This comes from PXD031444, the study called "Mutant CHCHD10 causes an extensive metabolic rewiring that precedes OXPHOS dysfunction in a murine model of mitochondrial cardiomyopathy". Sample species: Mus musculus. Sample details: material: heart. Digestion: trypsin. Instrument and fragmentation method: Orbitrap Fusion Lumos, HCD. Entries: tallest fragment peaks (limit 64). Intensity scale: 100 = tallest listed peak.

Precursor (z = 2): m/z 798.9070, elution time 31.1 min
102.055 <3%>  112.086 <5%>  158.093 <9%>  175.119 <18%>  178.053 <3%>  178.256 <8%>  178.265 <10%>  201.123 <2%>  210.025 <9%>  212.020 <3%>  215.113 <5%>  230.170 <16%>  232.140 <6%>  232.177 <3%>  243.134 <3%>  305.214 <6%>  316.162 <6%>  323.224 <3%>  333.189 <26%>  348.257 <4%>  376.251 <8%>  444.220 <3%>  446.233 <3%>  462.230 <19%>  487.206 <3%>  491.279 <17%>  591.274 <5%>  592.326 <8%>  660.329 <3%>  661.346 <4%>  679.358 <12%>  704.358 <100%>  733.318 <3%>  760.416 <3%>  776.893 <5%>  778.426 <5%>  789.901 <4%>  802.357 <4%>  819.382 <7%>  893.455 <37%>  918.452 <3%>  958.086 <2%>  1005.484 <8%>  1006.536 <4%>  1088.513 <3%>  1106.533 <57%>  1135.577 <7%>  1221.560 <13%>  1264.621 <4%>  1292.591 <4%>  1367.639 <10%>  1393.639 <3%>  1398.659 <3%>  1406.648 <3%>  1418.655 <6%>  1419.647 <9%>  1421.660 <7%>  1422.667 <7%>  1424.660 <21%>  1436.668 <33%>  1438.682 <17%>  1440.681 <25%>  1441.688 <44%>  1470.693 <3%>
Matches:
- [TMTpro]-ADTSVDLEETGR	99%
Elemental formula: C59[13C]7H110N16[15N]2O27 | Calculated monoisotopic mass: 1595.7963 Da | Error: +1.9 ppm | Intensity explained: 62% | Peptide ends: one end was not made by the enzyme
Interpreted peaks: imm(E) = 102.06; imm(R-17) = 112.09; y1-17 = 158.09; y1 = 175.12; y2-17 = 215.11; y2 = 232.14; internal LE = 243.13; whole tag = 305.21; y3-17 = 316.16; y3 = 333.19; a1 = 348.26; b1 = 376.25; y4-18 = 444.22; y4 = 462.23; internal DLEE = 487.21; b2 = 491.28; y5 = 591.27; b3 = 592.33; b4-18 = 661.35; b4 = 679.36; y6 = 704.36; b5-18 = 760.42; b5 = 778.43; p-18^2+ = 789.90; y7-17 = 802.36; y7 = 819.38; b6 = 893.46; y8 = 918.45; y9 = 1005.48; b7 = 1006.54; y10-18 = 1088.51; y10 = 1106.53; b8 = 1135.58; y11 = 1221.56; b9 = 1264.62